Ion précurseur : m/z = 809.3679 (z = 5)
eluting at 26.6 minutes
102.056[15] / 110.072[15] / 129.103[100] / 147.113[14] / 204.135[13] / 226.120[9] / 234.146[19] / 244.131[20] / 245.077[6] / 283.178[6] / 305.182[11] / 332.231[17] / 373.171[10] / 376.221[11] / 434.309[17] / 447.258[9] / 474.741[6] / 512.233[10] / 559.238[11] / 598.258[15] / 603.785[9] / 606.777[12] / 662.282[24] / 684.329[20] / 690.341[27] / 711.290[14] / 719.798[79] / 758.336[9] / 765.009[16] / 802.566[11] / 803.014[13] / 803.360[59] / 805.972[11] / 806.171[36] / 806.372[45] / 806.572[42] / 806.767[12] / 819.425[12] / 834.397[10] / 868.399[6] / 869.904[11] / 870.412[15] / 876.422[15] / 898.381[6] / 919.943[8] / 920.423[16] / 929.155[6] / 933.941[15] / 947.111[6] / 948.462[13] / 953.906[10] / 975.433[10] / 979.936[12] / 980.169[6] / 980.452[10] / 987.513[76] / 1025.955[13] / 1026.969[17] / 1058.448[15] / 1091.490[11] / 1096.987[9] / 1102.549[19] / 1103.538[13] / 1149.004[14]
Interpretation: KDAENHEAQLKNGSLDSPGKQDTEEDEEEDEKDKGK (90%)
Precursor mass error: -3.2 ppm | Bonds covered: 12 of 35 | Source protein: Nuclear migration protein nudC (NUDC, Q9Y266) | Observed mass: 4041.803 Da | Residues the ladder does not order: K1-D2, A3-Q9, L10-L15, S17-Q21, D22-D26, D30-K32
Peaks accounted for: Imm-E at 102.056; Imm-H at 110.072; y1-H2O at 129.103; y1 at 147.113; y2 at 204.135; b2-H2O at 226.120; b2 at 244.131; internal PGK at 283.178; y3 at 332.231; internal DEK at 373.171; y4 at 447.258; y8++ at 474.741; b9++ at 512.233; y10++ at 603.785; y20+++ at 765.009; y21+++ at 803.360; prec-NH3^5 at 805.972; prec-NH3^5 iso1 at 806.171; prec-NH3^5 iso2 at 806.372; prec-NH3^5 iso3 at 806.572; y7 at 819.425; y15++ at 898.381; y8 at 948.462; y16-NH3++ at 953.906

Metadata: organism=Homo sapiens. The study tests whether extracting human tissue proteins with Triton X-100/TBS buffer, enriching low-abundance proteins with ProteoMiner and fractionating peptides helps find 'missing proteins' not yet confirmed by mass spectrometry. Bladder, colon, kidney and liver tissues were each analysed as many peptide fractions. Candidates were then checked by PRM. Recorded for this sample: material: kidney tissue; method: LC-MS/MS, Q Exactive HF. The peptides come from proteins digested with trypsin. The spectra were recorded with HCD fragmentation.